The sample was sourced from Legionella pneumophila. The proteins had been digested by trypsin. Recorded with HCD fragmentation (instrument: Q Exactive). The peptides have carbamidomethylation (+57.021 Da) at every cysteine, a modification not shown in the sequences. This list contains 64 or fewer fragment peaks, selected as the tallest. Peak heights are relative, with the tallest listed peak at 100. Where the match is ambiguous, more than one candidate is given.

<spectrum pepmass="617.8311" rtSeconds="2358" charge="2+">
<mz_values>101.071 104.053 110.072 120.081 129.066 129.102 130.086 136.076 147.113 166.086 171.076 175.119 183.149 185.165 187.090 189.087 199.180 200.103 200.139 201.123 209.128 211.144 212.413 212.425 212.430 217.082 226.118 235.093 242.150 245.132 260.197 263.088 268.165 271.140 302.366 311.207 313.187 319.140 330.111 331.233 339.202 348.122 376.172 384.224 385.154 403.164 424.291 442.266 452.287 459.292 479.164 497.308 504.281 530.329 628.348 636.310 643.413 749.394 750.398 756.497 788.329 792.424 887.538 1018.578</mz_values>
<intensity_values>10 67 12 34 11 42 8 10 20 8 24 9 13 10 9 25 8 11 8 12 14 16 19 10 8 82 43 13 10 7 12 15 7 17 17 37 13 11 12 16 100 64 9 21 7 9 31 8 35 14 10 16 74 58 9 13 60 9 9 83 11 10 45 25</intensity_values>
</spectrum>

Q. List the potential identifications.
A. TDMMLIAQAIK
Estimated probability: 0.99
Close rivals: none in contention

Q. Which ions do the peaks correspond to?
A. 147.113: y1 +K, 260.197: y2 +I, 331.233: y3 +A, 459.292: y4 +Q, 530.329: y5 +A, 643.413: y6 +I, 756.497: y7 +L, 887.538: y8 +M, 1018.578: y9 +M, 217.082: b2 +TD, 348.122: b3 +M, 479.164: b4 +M, 129.102: y1-H2O, 130.086: y1-NH3, 442.266: y4-NH3, 330.111: b3-H2O, 189.087: a2, 200.103: AQ internal, 235.093: MM-CO internal, 245.132: ML internal, 263.088: MM internal, 271.140: AQA internal, 313.187: IAQ internal, 376.172: MML internal, 384.224: IAQA internal, 101.071: immonium Q, 104.053: immonium M